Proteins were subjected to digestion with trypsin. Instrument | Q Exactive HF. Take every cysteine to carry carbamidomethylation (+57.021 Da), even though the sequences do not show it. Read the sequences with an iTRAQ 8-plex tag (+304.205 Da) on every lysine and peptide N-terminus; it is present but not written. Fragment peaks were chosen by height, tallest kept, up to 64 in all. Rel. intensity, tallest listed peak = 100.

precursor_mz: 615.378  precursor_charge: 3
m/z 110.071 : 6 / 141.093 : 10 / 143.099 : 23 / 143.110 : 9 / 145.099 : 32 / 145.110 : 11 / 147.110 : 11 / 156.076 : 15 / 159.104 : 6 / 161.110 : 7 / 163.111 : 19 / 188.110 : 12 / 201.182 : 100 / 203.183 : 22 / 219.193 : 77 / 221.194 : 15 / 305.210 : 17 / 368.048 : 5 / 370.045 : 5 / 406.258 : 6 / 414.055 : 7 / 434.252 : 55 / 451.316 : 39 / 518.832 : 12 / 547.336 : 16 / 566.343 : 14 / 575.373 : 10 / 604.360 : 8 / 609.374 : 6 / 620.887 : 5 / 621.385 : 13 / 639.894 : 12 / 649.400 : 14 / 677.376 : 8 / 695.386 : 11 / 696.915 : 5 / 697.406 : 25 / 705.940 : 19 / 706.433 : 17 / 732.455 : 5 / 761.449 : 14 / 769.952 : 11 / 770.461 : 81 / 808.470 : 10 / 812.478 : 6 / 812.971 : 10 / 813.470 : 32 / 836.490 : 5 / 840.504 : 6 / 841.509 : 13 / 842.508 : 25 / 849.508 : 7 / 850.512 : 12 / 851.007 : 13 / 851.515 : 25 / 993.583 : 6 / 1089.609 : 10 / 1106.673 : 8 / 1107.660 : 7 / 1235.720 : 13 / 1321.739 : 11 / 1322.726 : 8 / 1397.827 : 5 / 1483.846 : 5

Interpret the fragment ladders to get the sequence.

Neutral precursor mass: 1843.112 Da, from m/z 615.378 at charge 3+.

y ladder, read from the C-terminal end, beginning with water plus a proton (19.018):
y1 451.316: +432.298 = K(+304.21)
y2 566.343: +115.027 = D
y3 695.386: +129.043 = E
y4 808.470: +113.084 = L/I
Subtract the last y ion from the whole peptide (MH+): 1035.65 = a gap, not read here

Beginning at a proton (1.007), read the b ions from the N-terminus:
b1 434.252: +433.245 = E with the terminal +304.21
b2 547.336: +113.084 = L/I
b3 604.360: +57.024 = G

Given the precursor mass, the b ion at 604.360 and the y ion at 808.470 break bonds that are 432.30 apart: K(+304.21)

EIGKLEDK is the matched peptide, and its calculated mass is 1843.118 Da. Telling L from I takes more than these masses.

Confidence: confident, 99%
Peak identities: cleaved tag 305.210; a1 406.258; b1 434.252; y1 451.316; b4^2 518.832; b2 547.336; y2 566.343; b5^2 575.373; b3 604.360; parent-H2O^3 609.374; y5^2 620.887; b6^2 639.894; y6^2 649.400; y3-H2O 677.376; y3 695.386; b7^2 697.406; y7^2 705.940; int. GKLE 732.455; y4 808.470